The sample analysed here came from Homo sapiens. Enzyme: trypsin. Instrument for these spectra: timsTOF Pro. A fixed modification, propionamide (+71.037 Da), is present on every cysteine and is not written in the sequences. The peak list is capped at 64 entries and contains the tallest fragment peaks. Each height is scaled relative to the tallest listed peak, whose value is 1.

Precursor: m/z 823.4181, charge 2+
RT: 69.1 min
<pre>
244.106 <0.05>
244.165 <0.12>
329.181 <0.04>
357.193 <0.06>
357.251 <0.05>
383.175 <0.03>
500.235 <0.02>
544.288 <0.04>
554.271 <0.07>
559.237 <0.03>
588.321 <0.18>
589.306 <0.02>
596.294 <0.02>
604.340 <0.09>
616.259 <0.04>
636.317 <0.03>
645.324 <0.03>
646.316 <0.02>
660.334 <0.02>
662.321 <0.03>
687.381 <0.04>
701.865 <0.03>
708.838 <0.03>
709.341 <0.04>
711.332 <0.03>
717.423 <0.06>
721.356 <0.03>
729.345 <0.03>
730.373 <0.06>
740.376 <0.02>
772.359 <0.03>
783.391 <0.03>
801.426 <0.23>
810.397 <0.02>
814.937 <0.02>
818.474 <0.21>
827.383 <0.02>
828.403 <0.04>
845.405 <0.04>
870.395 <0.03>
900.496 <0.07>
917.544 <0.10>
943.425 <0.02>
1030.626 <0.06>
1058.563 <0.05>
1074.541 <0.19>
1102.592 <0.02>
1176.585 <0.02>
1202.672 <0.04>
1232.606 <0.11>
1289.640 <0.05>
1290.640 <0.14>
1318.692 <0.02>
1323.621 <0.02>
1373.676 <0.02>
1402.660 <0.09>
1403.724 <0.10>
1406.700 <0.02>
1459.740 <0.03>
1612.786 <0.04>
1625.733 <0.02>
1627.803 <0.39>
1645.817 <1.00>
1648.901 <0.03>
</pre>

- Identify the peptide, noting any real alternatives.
  - WGLGGTCVNVGCIPK [firm]

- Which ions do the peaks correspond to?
  b2 = 244.11; y2 = 244.17; internal LGGT = 329.18; b3 = 357.19; y3 = 357.25; b6-H2O = 554.27; y5 = 588.32; y12-H2O++ = 636.32; y12++ = 645.32; y6 = 687.38; y13++ = 701.87; y14-H2O++ = 721.36; y14++ = 730.37; y7 = 801.43; b8-H2O = 827.38; b8 = 845.41; y8 = 900.50; y9 = 1074.54; y11 = 1232.61; y12 = 1289.64; b13 = 1402.66; y14 = 1459.74; precursor = 1645.82

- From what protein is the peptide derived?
  Thioredoxin reductase 2, mitochondrial (TXNRD2, Q9NNW7), residues 80 to 94; number of other genes with the same peptide: 2.

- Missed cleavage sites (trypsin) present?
  It has none.

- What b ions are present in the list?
  b2, b3, b8 and b13.